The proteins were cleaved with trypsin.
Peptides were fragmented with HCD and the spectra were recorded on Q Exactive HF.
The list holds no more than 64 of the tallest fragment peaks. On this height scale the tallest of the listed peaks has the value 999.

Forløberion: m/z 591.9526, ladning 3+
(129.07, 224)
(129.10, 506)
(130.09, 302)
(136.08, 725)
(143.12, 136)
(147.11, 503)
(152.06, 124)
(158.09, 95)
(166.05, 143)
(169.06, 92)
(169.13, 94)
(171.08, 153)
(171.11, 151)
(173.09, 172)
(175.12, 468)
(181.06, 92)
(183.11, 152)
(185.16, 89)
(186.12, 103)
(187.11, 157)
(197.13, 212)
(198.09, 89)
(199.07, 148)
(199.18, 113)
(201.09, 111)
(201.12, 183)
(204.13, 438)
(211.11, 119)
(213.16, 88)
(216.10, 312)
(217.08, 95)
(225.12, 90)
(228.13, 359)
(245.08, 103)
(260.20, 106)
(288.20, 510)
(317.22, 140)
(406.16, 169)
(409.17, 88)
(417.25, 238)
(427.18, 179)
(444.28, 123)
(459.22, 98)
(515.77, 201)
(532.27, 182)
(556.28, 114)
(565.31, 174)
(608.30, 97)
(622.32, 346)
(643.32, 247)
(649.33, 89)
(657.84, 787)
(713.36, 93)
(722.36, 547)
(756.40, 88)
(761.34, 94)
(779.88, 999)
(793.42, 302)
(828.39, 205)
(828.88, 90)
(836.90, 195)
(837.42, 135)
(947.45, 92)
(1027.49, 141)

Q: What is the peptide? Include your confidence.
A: TNDEANVIRNDDEIR
Assignment confidence: secure, 99%
Runners-up: none

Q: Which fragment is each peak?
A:
mz,ion
158.09,y1-NH3
173.09,internal-EA-CO
175.12,y1
185.16,internal-VI-CO
198.09,b2-H2O
199.07,b2-NH3
201.09,internal-EA
213.16,internal-VI
216.10,b2
217.08,internal-DE-CO
245.08,internal-DE
288.20,y2
417.25,y3
459.22,y7++
515.77,y8++
532.27,y4
565.31,y9++
622.32,y10++
649.33,y11-NH3++
657.84,y11++
713.36,y12-H2O++
722.36,y12++
761.34,y6
779.88,y13++
836.90,y14++